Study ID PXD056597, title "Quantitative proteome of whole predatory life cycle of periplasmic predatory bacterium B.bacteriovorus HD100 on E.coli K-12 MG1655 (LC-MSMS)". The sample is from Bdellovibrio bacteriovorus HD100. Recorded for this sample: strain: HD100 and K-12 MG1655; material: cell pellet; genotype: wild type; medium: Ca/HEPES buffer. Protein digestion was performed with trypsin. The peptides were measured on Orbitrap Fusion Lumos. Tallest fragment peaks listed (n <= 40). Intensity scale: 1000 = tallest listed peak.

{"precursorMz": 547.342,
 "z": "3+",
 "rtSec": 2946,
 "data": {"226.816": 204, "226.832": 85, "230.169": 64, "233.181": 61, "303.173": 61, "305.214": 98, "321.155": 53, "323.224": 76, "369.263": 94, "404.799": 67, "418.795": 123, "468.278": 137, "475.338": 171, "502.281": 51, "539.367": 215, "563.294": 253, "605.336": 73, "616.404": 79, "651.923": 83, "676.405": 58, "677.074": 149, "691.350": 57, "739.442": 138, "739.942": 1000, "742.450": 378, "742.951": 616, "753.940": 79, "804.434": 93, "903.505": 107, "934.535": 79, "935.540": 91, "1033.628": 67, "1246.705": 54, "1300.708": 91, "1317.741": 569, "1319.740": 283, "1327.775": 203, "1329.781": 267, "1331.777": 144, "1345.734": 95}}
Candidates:
#1 [+304.2071]-K[+304.2071]VLQPGAYR 0.99
Modified residues: a TMTpro tag on the N-terminus and a TMTpro tag on K1
Formula: C63[13C]14H128N16[15N]4O18
Backbone bonds with an ion: 6 of 8
Protein: Predicted Zn-dependent protease (Bd0699, Q6MPY9)
Residues: 234-242
Measured neutral mass: 1639.004 Da
Residues the ladder does not order: P5-G6, Y8-R9
Fragment assignments:
y_5 563.294
y_6 691.350
y_7 804.434
y_8 903.505
b_1++ 369.263
b_2++ 418.795
b_3++ 475.338
b_4++ 539.367
b_6++ 616.404
b_7++ 651.923
y_2-NH3 321.155
intact tag 305.214